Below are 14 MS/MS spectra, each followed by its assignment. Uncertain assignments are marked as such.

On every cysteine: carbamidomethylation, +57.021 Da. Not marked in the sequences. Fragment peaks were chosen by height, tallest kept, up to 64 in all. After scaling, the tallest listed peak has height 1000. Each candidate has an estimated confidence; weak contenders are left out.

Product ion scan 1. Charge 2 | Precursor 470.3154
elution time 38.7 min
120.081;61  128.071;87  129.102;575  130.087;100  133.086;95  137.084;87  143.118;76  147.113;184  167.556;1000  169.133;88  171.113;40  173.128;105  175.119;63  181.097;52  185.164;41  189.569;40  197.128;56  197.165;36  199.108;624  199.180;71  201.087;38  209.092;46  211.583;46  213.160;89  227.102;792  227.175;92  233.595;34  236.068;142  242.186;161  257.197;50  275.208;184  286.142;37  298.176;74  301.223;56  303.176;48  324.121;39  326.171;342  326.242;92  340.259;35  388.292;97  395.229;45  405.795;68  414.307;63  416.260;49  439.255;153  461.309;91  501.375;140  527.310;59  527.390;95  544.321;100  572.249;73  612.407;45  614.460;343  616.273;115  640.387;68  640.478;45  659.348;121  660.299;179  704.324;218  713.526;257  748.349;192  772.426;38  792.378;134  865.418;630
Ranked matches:
- [Delta:H(2)C(2)]-EAVLLLKK | favoured
Peaks accounted for: {"227.102": "b2", "199.108": "a2", "129.102": "y1-H2O", "614.460": "y5", "326.171": "b3", "713.526": "y6", "147.113": "y1", "275.208": "y2", "439.255": "b4", "501.375": "y4", "130.087": "y1-NH3", "388.292": "y3", "326.242": "internal VLL", "461.309": "p-H2O(2+)", "128.071": "a1", "298.176": "a3", "257.197": "y2-H2O", "209.092": "b2-H2O", "340.259": "internal LLL"}

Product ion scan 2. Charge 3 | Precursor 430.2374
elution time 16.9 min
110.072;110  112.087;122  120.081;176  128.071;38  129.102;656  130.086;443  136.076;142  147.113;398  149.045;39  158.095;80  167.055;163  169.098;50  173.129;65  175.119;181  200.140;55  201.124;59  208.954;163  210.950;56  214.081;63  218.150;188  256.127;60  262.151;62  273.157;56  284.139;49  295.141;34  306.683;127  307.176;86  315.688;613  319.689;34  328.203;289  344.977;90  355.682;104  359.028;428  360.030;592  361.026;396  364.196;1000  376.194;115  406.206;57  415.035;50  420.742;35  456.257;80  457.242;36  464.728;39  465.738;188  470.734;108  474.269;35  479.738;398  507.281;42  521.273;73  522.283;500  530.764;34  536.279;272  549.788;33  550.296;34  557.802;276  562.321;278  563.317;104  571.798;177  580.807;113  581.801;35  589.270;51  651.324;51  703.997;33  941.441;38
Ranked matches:
- RLGERN[Deamidated]GSSLAK | probable
Peaks accounted for: {"364.196": "b6(2+)", "129.102": "y1-H2O", "130.086": "y1-NH3", "147.113": "y1", "479.738": "b9(2+)", "562.321": "y6", "557.802": "y11-H2O(2+)", "536.279": "b10(2+)", "218.150": "y2", "571.798": "b11(2+)", "306.683": "b5(2+)", "112.087": "immonium R-NH3", "470.734": "b9-H2O(2+)", "355.682": "b6-NH3(2+)", "456.257": "b4", "201.124": "y2-NH3", "200.140": "y2-H2O", "941.441": "b9-NH3"}

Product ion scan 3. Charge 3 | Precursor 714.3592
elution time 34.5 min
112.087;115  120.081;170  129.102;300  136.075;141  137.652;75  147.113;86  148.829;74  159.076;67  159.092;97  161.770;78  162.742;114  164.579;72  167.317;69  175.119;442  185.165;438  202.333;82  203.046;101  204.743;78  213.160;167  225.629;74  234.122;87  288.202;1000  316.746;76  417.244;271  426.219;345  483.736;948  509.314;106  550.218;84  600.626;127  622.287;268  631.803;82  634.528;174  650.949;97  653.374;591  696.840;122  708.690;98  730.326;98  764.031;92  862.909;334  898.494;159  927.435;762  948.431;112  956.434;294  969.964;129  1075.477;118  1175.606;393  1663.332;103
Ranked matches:
- LVEAIRTN[Deamidated]YNDRYDEIR | uncertain
- LVEAIRTNYN[Deamidated]DRYDEIR | outside chance
Peaks accounted for (top candidate): {"288.202": "y2", "483.736": "y7(2+)", "927.435": "b15(2+)", "175.119": "y1", "185.165": "a2", "1175.606": "b10", "426.219": "y6(2+)", "862.909": "b14(2+)", "956.434": "y15-NH3(2+)", "417.244": "y3", "622.287": "y9(2+)", "213.160": "b2", "898.494": "b8", "136.075": "immonium Y", "600.626": "y14(3+)", "112.087": "immonium R-NH3", "730.326": "y11(2+)", "708.690": "p-NH3(3+)"}

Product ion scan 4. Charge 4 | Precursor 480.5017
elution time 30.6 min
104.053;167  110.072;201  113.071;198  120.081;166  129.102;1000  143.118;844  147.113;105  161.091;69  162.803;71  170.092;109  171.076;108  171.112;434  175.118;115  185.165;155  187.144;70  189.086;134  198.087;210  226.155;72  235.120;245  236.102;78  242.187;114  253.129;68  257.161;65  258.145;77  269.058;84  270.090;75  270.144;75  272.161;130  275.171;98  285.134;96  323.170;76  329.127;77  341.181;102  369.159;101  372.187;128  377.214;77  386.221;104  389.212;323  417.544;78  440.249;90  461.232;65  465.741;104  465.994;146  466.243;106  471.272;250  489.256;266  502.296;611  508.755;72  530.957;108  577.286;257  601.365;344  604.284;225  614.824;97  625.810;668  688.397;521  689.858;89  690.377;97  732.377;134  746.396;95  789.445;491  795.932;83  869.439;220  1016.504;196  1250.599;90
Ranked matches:
- [Delta:H(2)C(2)]-NGMVLKPHFHKDWQR | favoured
Peaks accounted for: {"625.810": "y9(2+)", "489.256": "y3", "577.286": "y8(2+)", "604.284": "y4", "869.439": "y6", "198.087": "b2", "110.072": "immonium H", "113.071": "a1", "1016.504": "y7", "104.053": "immonium M", "120.081": "immonium F", "732.377": "y5", "175.118": "y1", "170.092": "a2", "530.957": "y12(3+)", "746.396": "y11(2+)", "689.858": "y10(2+)", "795.932": "y12(2+)", "417.544": "y9(3+)", "329.127": "b3", "508.755": "y7(2+)"}

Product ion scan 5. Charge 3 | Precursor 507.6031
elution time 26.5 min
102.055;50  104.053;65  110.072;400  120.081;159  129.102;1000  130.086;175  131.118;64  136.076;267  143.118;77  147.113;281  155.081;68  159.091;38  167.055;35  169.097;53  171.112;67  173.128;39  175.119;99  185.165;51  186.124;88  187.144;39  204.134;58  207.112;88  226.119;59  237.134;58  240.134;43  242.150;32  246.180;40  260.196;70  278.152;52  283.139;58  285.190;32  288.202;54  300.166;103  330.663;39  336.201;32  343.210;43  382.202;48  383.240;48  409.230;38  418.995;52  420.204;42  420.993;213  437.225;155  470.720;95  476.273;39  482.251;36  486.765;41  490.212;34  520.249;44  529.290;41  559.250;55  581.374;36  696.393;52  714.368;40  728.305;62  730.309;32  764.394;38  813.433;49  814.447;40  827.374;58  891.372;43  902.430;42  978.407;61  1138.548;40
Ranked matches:
- E[Methyl]RHPGSFDVVHVK | uncertain
- ER[Methyl]HPGSFDVVHVK | uncertain
Peaks accounted for (top candidate): {"129.102": "y1-H2O", "110.072": "immonium H", "147.113": "y1", "130.086": "y1-NH3", "120.081": "immonium F", "437.225": "b3", "300.166": "b2", "470.720": "b8(2+)", "283.139": "b2-NH3", "383.240": "y3", "520.249": "b9(2+)", "420.204": "b3-NH3", "246.180": "y2", "1138.548": "b10", "330.663": "b6-H2O(2+)", "409.230": "a3", "581.374": "y5", "336.201": "internal VVH"}

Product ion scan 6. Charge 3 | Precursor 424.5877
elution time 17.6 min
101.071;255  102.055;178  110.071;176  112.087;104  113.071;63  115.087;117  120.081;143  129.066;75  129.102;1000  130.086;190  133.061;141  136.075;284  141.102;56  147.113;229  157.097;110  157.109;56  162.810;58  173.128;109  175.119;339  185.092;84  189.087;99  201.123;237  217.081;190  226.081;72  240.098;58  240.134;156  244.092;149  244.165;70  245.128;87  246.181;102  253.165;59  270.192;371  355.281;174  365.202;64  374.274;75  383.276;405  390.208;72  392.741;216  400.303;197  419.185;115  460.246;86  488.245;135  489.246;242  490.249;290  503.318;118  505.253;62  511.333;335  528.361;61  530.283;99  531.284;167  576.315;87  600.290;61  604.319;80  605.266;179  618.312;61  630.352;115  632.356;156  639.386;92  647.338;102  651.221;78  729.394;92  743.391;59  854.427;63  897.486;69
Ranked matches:
- RLLQQEEKVK picked at isotope +1 | secure
Peaks accounted for: {"129.102": "y1-H2O", "383.276": "b3", "270.192": "b2", "511.333": "b4", "101.071": "immonium Q", "147.113": "y1", "130.086": "y1-NH3", "102.055": "immonium E", "355.281": "a3", "632.356": "y5", "503.318": "y4", "112.087": "immonium R-NH3", "246.181": "y2", "639.386": "b5", "374.274": "y3", "897.486": "b7", "743.391": "y6-NH3", "253.165": "b2-NH3"}

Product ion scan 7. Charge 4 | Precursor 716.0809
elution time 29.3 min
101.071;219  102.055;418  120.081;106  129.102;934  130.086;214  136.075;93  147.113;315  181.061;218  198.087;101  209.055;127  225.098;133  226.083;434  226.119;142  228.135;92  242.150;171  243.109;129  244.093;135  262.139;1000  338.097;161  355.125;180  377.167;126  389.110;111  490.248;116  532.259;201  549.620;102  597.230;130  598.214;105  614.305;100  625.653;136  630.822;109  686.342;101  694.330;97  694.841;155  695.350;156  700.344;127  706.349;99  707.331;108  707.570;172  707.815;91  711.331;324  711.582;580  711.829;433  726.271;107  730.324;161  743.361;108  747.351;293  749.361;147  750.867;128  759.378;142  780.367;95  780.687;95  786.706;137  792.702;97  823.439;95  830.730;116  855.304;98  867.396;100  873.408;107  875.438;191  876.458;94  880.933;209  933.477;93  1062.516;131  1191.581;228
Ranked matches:
- QNENEEENLDKEQTGNLKQELDDK picked at isotope +1 | favoured
- QNENEEEN[Deamidated]LDKEQTGNLKQELDDK | outside chance
Peaks accounted for (top candidate): {"262.139": "y2", "129.102": "y1-H2O", "711.582": "p-NH3(4+)", "226.083": "b2-NH3", "711.829": "p-NH3(4+) 13C", "102.055": "immonium E", "711.331": "p-H2O(4+)", "147.113": "y1", "747.351": "y6", "101.071": "a1", "130.086": "y1-NH3", "880.933": "y15(2+)", "875.438": "y7", "355.125": "b3-NH3", "730.324": "y6-NH3", "694.841": "y12(2+)", "749.361": "y19(3+)", "759.378": "y13(2+)", "244.093": "internal NE", "225.098": "b2-H2O", "597.230": "b5-H2O", "243.109": "b2", "750.867": "y13-NH3(2+)", "377.167": "y3", "490.248": "y4", "630.822": "y11(2+)", "726.271": "b6-H2O", "873.408": "y22(3+)", "598.214": "b5-NH3", "686.342": "y12-NH3(2+)", "706.349": "y18(3+)", "855.304": "b7-H2O", "228.135": "internal NL"}

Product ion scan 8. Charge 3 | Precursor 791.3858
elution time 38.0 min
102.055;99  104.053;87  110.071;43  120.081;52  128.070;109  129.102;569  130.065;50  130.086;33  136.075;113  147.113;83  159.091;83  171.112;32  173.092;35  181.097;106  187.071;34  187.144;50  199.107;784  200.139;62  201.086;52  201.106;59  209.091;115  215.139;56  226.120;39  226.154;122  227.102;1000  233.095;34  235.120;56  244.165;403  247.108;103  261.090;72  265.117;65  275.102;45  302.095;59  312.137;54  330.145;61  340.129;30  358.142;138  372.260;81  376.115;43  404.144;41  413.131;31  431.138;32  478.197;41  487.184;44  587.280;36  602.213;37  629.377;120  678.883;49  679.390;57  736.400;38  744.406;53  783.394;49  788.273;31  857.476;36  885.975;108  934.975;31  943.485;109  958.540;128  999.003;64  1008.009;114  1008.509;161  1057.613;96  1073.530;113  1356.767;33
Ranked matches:
- [Delta:H(2)C(2)]-EAMEDGEIDGNKVTLDWAKPK | probable
Peaks accounted for: {"227.102": "b2", "199.107": "a2", "129.102": "y1-H2O", "244.165": "y2", "1008.509": "y18(2+) 13C", "358.142": "b3", "958.540": "y8", "226.154": "y2-H2O", "629.377": "y5", "209.091": "b2-H2O", "1008.009": "y18(2+)", "1073.530": "y19(2+)", "128.070": "a1", "943.485": "y17(2+)", "885.975": "y16(2+)", "102.055": "immonium E", "1057.613": "y9", "104.053": "immonium M", "159.091": "immonium W", "147.113": "y1", "372.260": "y3", "261.090": "internal ME", "999.003": "y18-H2O(2+)", "200.139": "internal AK", "330.145": "a3", "679.390": "y12(2+) 13C", "215.139": "internal TL", "744.406": "y6", "187.144": "internal TL-CO", "678.883": "y12(2+)", "487.184": "b4", "376.115": "internal MED", "736.400": "y13(2+)", "602.213": "b5", "857.476": "y7", "187.071": "internal GE", "233.095": "internal ME-CO", "1356.767": "y12", "130.086": "y1-NH3", "431.138": "internal EDGE", "934.975": "y17-NH3(2+)", "788.273": "b7", "340.129": "b3-H2O"}

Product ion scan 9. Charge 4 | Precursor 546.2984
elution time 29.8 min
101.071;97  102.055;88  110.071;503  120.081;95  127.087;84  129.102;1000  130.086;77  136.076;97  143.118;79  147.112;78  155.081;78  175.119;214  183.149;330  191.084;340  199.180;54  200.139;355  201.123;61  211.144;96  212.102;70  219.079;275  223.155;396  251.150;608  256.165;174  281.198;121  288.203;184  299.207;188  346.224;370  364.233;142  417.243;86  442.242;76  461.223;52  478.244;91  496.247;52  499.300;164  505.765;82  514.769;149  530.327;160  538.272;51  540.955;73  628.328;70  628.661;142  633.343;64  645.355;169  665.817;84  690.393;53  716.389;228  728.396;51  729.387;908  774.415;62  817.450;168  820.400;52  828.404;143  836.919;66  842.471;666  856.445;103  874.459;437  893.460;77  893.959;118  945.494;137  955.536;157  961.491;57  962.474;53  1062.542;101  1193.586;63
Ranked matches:
- AKVPLQTLHMTSENQEKVK picked at isotope +1 | secure
Peaks accounted for: {"129.102": "y1-H2O", "110.071": "immonium H", "874.459": "y7", "200.139": "b2", "299.207": "b3", "645.355": "b12-H2O(2+)", "828.404": "y14-NH3(2+)", "628.661": "y16(3+) 13C", "281.198": "b3-H2O", "893.959": "y15(2+) 13C", "856.445": "y7-H2O", "1062.542": "y9", "101.071": "immonium Q", "102.055": "immonium E", "665.817": "y11(2+)", "147.112": "y1", "893.460": "y15(2+)", "130.086": "y1-NH3", "628.328": "y16(3+)", "836.919": "y14(2+)", "1193.586": "y10", "961.491": "y8", "690.393": "internal PLQTLH", "728.396": "y6-NH3"}

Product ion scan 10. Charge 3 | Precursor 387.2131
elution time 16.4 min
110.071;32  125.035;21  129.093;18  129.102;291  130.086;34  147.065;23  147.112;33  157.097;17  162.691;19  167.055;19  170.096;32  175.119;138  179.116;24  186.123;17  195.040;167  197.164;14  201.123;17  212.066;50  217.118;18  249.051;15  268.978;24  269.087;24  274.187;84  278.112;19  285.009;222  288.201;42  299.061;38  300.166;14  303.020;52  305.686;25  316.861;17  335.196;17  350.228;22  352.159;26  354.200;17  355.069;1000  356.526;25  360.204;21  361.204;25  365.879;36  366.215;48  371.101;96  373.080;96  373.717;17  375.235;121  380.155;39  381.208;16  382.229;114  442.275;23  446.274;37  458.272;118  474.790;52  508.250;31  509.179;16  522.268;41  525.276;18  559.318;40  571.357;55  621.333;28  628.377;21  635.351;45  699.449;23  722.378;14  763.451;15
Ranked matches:
- N[Ammonia-loss]NGKKLM[Oxidation]TVR | outside chance
- NN[Ammonia-loss]GKKLM[Oxidation]TVR | outside chance
Peaks accounted for (top candidate): {"195.040": "b2-NH3", "175.119": "y1", "375.235": "y3", "458.272": "y4-CH4SO", "382.229": "y6(2+)", "274.187": "y2", "571.357": "y5-CH4SO", "474.790": "y8(2+)", "212.066": "b2", "366.215": "p-CH4SO(3+) 13C", "635.351": "y5", "522.268": "y4", "380.155": "b4-NH3", "446.274": "y7(2+)", "365.879": "p-CH4SO(3+)", "508.250": "b5-NH3", "621.333": "b6-NH3", "179.116": "y3-H2O(2+)", "269.087": "b3", "699.449": "y6-CH4SO", "350.228": "y6-CH4SO(2+)", "525.276": "b5", "373.717": "y6-NH3(2+)", "316.861": "y8(3+)", "381.208": "p-H2O(3+)", "763.451": "y6", "300.166": "internal NGK"}

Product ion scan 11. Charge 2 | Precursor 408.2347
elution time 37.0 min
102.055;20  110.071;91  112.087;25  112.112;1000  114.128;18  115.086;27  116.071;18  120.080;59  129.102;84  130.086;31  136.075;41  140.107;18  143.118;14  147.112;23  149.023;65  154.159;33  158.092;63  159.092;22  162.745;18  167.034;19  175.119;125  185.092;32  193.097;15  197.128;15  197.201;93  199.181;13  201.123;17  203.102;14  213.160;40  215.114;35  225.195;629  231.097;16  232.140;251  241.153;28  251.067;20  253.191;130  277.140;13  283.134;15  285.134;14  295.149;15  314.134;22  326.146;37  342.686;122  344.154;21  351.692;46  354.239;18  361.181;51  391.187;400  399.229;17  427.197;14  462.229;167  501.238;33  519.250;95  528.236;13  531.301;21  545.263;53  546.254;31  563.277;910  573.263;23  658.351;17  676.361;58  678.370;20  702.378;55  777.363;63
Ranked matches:
- [Delta:H(2)C(2)]-ILTTEGR | probable
Peaks accounted for: {"112.112": "a1", "563.277": "y5", "225.195": "a2", "232.140": "y2", "462.229": "y4", "253.191": "b2", "175.119": "y1", "158.092": "y1-NH3", "676.361": "y6", "545.263": "y5-H2O", "361.181": "y3", "215.114": "y2-NH3", "185.092": "internal TT-H2O", "546.254": "y5-NH3", "112.087": "immonium R-NH3", "344.154": "y3-NH3", "102.055": "immonium E", "354.239": "b3", "140.107": "b1", "658.351": "y6-H2O", "399.229": "p-H2O(2+)", "231.097": "internal TE", "203.102": "internal TT"}

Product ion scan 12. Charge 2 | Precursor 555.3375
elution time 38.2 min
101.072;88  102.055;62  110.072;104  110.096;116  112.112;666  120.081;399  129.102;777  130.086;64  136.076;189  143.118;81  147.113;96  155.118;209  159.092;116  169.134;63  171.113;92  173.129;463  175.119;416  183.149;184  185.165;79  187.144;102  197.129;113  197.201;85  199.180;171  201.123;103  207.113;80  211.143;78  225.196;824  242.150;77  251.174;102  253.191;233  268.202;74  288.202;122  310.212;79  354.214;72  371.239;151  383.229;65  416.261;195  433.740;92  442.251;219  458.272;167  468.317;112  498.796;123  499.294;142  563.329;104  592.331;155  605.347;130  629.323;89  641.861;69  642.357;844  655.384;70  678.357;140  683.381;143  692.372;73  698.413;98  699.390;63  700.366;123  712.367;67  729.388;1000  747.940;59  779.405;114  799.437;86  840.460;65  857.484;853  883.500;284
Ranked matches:
- [Delta:H(2)C(2)]-ILKSPEIQR | uncertain
Peaks accounted for: {"729.388": "y6", "857.484": "y7", "642.357": "y5", "225.196": "a2", "112.112": "a1", "175.119": "y1", "253.191": "b2", "416.261": "y3", "468.317": "b4", "101.072": "immonium Q", "242.150": "internal IQ", "712.367": "y6-NH3", "840.460": "y7-NH3", "102.055": "immonium E"}

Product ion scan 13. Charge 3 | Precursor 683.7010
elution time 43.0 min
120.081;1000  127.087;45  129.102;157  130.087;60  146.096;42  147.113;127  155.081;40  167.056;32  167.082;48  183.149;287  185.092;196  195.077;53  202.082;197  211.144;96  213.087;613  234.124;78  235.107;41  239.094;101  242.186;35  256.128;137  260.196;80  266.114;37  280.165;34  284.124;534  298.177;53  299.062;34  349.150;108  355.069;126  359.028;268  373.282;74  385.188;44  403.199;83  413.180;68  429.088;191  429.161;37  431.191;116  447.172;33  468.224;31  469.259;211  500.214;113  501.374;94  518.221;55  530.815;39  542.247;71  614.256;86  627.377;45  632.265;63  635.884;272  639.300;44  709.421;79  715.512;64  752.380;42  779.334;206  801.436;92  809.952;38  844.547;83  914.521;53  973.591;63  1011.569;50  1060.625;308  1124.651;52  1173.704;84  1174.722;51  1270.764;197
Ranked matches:
- [Delta:H(2)C(2)]-EGAFSNFPISEETIKLLK | probable
Peaks accounted for: {"120.081": "immonium F", "213.087": "b2", "284.124": "b3", "1060.625": "y9", "183.149": "internal PI-CO", "635.884": "y11(2+)", "779.334": "b7", "202.082": "internal SN", "1270.764": "y11", "185.092": "a2", "129.102": "y1-H2O", "256.128": "a3", "147.113": "y1", "431.191": "b4", "500.214": "b5-H2O", "349.150": "internal FSN", "211.144": "internal PI", "501.374": "y4", "801.436": "y14-NH3(2+)", "614.256": "b6-H2O", "1173.704": "y10", "844.547": "y7", "403.199": "a4", "260.196": "y2", "709.421": "y12(2+)", "373.282": "y3", "413.180": "b4-H2O", "715.512": "y6", "632.265": "b6", "973.591": "y8", "130.087": "y1-NH3", "518.221": "b5", "195.077": "b2-H2O", "298.177": "internal PIS", "627.377": "y11-NH3(2+)", "235.107": "internal FS", "530.815": "y9(2+)", "809.952": "y14(2+)", "266.114": "b3-H2O", "242.186": "y2-H2O", "280.165": "internal PIS-H2O", "447.172": "internal SEET"}

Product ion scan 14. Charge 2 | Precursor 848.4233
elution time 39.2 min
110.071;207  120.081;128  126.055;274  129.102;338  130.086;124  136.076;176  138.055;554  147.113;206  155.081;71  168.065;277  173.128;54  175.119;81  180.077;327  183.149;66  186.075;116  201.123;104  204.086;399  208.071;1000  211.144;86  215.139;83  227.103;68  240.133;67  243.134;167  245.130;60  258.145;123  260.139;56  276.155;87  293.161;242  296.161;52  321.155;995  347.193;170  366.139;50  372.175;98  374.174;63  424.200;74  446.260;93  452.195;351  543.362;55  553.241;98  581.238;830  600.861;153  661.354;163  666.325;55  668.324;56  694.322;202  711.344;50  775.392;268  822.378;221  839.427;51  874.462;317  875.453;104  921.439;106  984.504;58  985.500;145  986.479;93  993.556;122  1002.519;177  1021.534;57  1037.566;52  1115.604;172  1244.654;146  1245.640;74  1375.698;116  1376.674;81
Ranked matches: unassigned

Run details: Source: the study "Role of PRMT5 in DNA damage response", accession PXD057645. Biological source: Homo sapiens. The study examines PRMT5, a symmetric arginine dimethyltransferase, and its interacting nuclear and mitochondrial proteins in human cells, and evaluates arginine methylation of these partners. Sample details: treatment: untreated. Proteins were subjected to digestion with trypsin. Recorded with HCD fragmentation (instrument: Orbitrap Exploris 240).